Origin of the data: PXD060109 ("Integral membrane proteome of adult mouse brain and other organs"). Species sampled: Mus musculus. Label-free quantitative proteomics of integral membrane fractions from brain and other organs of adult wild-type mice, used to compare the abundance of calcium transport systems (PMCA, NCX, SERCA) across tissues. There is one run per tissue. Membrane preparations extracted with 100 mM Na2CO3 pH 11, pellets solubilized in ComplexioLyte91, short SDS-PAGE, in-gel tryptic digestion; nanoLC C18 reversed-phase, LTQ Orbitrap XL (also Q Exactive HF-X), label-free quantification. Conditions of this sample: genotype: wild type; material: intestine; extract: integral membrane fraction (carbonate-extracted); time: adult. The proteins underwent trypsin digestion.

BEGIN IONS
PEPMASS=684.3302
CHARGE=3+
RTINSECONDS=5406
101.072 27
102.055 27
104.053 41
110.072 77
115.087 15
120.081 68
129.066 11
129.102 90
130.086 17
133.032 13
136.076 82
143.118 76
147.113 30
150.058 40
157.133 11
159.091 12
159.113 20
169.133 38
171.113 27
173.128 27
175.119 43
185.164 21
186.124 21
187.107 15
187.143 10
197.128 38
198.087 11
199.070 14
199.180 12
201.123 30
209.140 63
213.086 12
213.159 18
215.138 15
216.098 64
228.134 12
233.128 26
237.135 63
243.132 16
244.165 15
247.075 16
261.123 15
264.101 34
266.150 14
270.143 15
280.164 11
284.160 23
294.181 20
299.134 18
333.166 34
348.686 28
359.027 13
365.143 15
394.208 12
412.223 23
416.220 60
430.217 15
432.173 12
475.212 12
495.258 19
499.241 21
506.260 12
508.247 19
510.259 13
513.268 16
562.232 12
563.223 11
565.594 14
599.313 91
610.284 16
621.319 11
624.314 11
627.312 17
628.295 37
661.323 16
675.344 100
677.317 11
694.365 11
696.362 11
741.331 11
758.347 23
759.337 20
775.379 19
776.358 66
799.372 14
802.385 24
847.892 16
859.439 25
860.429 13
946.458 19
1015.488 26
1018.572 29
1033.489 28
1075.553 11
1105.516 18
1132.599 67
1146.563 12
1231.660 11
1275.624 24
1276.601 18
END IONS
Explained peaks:
101.072	imm. Q
102.055	imm. E
104.053	imm. M
136.076	imm. Y
143.118	a2
150.058	y1
171.113	b2
228.134	b3
247.075	y2-17
264.101	y2
266.150	internal PVS-18
284.160	internal PVS
348.686	b7^2
365.143	y3
430.217	b8^2
508.247	b10-18^2
513.268	internal PVSQT
562.232	y5-18
599.313	b6
627.312	internal PVSQTN
696.362	b7
758.347	y7-18
759.337	y7-17
776.358	y7
859.439	b8
946.458	b9
1015.488	b10-18
1033.489	b10
1105.516	y10
1146.563	b11
1275.624	b12
First choice: GIGKENPYSSLEPVSQTNM, probability 0.99
Modifications: none
Bond coverage: 12 of 18
Observed mass: 2049.969 Da
Stretches of unproven order: G1-I2, K4-N6, P13-Q16